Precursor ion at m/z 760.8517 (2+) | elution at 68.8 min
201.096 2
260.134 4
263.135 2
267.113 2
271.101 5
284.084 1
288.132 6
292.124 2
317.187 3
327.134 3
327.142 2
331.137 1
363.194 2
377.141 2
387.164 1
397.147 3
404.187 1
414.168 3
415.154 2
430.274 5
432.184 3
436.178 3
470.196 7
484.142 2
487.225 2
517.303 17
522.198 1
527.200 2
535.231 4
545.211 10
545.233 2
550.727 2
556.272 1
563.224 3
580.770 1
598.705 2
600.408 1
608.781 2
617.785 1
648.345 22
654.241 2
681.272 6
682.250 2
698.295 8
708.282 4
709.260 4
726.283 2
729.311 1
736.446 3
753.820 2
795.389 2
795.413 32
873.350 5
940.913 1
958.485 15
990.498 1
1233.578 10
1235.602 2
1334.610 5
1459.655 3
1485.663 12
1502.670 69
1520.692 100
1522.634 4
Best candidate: WTGSMYFMSLAAR, probability 0.99
PTMs: none
Chemical formula: C69H101N17O18S2
Theoretical neutral mass: 1519.6952 Da
Error: -4.2 ppm
Intensity explained: 61%
Order taken from the database: G3-S4, A11-R13
Peak labels: 260.134 = a2; 288.132 = b2; 317.187 = y3; 327.142 = b3-H2O; 404.187 = a4; 414.168 = b4-H2O; 430.274 = y4; 432.184 = b4; 517.303 = y5; 535.231 = a5; 545.211 = b5-H2O; 563.224 = b5; 608.781 = y11-NH3^2; 648.345 = y6; 698.295 = a6; 708.282 = b6-H2O; 726.283 = b6; 795.413 = y7; 873.350 = b7; 958.485 = y8; 1233.578 = y11; 1334.610 = y12; 1520.692 = p

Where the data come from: The proteins underwent trypsin digestion.